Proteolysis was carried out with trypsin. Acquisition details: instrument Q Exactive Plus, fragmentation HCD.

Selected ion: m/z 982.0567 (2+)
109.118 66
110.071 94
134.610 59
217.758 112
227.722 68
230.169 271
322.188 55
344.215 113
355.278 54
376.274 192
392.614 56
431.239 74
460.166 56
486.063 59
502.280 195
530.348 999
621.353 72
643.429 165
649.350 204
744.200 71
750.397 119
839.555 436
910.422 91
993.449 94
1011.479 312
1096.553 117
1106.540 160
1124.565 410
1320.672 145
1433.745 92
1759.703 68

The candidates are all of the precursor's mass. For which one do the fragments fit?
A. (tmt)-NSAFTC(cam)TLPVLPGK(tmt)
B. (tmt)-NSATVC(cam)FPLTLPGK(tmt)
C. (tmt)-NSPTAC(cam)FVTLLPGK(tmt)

Best fit: A
The matched b and y ions number 14 for A, 9 for B and 8 for C.

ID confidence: 0.99
Annotation: y1 376.27; y3 530.35; y4 643.43; y6 839.56; b1 344.22; b2 431.24; b3 502.28; b4 649.35; b5 750.40; b6 910.42; b7 1011.48; b8 1124.57; b10 1320.67; b11 1433.75; b7-H2O 993.45; b8-H2O 1106.54; a4 621.35; whole tag 230.17